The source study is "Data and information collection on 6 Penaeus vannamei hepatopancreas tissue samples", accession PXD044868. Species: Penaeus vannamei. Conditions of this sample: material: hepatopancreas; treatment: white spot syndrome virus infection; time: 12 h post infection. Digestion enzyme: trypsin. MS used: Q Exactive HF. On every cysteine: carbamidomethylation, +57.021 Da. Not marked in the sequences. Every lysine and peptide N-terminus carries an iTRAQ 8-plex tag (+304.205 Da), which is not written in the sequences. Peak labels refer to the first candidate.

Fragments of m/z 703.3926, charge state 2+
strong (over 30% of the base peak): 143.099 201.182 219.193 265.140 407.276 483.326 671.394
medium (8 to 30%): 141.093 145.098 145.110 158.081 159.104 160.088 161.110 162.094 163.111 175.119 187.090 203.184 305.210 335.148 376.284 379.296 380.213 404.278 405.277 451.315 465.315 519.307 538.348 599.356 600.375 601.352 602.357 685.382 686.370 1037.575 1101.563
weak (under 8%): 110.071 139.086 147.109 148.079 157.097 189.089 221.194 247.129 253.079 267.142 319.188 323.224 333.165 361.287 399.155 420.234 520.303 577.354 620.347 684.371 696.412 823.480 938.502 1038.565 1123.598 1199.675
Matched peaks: y1 +K (451.315); y2 +S (538.348); b1 +V (404.278); b2 +D (519.307); b3 +T (620.347); y5-CH4SO (823.480); y6-CH4SO (938.502); a1 (376.284); p-CH4SO^2 (671.394); tag ion (305.210)
Peptide: VDTM[+15.9949]TSK (confidence 90%)
Modifications: oxidation on M4; Calculated mass: 1404.7744 Da; Precursor mass error: -2.7 ppm; Matched intensity: 18%; Protein: Minor histocompatibility antigen H13 (C7M84_017150, A0A423SL87); Taxon: Penaeus vannamei; Order not shown by the fragments: M4-T5